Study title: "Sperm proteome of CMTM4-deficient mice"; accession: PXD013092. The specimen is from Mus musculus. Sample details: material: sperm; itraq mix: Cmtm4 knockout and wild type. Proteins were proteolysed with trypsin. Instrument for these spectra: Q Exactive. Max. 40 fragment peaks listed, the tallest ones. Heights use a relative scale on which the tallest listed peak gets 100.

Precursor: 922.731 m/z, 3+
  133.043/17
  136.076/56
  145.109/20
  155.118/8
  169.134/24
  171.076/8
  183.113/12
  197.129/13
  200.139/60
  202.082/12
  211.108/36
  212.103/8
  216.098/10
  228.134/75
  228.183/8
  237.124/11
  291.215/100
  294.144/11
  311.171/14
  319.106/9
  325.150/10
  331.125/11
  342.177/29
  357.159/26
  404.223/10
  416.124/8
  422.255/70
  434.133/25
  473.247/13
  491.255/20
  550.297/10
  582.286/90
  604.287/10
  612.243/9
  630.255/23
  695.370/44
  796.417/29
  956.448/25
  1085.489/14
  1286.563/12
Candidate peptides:
* NLNPVC[+57.0215]GTDMNTYSNEC[+57.0215]TLC[+57.0215]MK[+144.1021]	good
Elemental formula: C108[13C]3H180N31[15N]O40S5 | Explained intensity: 86% | Backbone bonds with an ion: 10 of 21 | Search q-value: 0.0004 | Protein match: Serine protease inhibitor Kazal-type 2 (Spink2, Q8BMY7) | Location: 49-70 | Protein's organism: Mus musculus | Neutral mass: 2765.171 Da | Order not shown by the fragments: N1-L2, P4-Y13, S14-N15
Annotated peaks: {"291.215": "y1+", "582.286": "y3+", "228.134": "b2+", "422.255": "y2+", "200.139": "a2+", "136.076": "Y immonium", "695.370": "y4+", "211.108": "b2-NH3+", "796.417": "y5+", "342.177": "b3+", "357.159": "internal PVC[+57.0215]", "434.133": "internal C[+57.0215]GTD", "956.448": "y6+", "169.134": "internal PV-CO", "630.255": "internal PVC[+57.0215]GTD", "145.109": "whole tag", "133.043": "C(cam) immonium", "1085.489": "y7+", "311.171": "internal NPV", "197.129": "internal PV", "202.082": "internal SN", "1286.563": "y9+", "331.125": "internal SNE", "216.098": "internal NT", "325.150": "b3-NH3+", "319.106": "internal C[+57.0215]GT", "212.103": "internal NP"}